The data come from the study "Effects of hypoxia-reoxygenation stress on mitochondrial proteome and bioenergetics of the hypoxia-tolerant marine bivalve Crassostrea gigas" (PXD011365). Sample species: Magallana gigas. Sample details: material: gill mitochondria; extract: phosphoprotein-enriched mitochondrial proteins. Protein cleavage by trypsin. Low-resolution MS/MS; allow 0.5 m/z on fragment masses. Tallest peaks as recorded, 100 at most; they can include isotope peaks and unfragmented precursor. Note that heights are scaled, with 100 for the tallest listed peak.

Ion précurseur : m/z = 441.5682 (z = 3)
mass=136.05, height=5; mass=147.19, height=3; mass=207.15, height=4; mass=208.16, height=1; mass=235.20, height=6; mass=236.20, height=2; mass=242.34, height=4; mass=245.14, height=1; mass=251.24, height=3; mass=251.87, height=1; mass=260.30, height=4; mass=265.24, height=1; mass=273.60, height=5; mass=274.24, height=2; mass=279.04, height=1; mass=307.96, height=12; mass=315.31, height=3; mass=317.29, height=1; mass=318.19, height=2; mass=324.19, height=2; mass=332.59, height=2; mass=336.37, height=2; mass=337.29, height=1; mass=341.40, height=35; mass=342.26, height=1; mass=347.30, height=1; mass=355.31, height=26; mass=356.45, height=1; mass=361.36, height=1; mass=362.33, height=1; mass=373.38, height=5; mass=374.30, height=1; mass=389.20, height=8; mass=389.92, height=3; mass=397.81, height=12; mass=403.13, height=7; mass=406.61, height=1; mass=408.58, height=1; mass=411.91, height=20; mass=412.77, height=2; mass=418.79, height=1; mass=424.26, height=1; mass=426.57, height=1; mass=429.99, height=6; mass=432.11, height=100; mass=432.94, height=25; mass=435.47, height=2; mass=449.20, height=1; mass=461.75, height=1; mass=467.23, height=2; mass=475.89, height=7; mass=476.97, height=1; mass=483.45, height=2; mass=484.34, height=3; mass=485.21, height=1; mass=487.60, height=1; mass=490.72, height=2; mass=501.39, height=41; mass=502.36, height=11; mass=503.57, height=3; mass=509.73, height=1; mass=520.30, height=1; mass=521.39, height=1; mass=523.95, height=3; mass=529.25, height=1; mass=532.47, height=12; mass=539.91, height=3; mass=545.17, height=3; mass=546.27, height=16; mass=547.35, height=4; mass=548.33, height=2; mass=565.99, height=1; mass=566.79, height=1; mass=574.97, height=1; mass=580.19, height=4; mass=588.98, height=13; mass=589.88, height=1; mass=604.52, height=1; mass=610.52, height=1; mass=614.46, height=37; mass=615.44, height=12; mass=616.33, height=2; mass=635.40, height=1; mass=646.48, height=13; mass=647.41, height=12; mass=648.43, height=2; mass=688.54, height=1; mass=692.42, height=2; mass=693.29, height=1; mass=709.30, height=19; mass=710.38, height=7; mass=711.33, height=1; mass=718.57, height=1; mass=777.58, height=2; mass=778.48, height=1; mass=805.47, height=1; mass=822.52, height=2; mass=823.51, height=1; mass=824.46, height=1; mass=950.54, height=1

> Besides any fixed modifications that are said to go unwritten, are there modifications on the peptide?
Yes, it is modified: carbamidomethylation on C1.

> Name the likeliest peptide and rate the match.
C[Carbamidomethyl]RNDYIQILK [probable, 90%]; or EELELYQTGIK [outside chance, 5%]
Different peptides fit this precursor.

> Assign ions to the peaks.
501.39 y4+
614.46 y5+
355.31 b5++ or y3-H2O+
411.91 b6++
709.30 b5+
546.27 b4+
588.98 b9++
615.44 y5+ M+1
532.47 b8++
307.96 y5++
502.36 y4+ M+1
389.20 y6++
475.89 b7++
710.38 b5+ M+1
373.38 y3+
273.60 b4++
136.05 imm(Y)
547.35 b4+ M+1
260.30 y2+
251.24 y4++
484.34 y4-NH3+
147.19 y1+
777.58 y6+
374.30 y3+ M+1
485.21 y4-NH3+ M+1

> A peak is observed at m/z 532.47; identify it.
The annotation at m/z 532.47 is b8++, which stands for the first 8 residues (CRNDYIQI), charge 2+.

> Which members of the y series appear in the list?
y1, y2, y3, y4, y5 and y6.

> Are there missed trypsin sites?
Number missed: 1, directly after R2.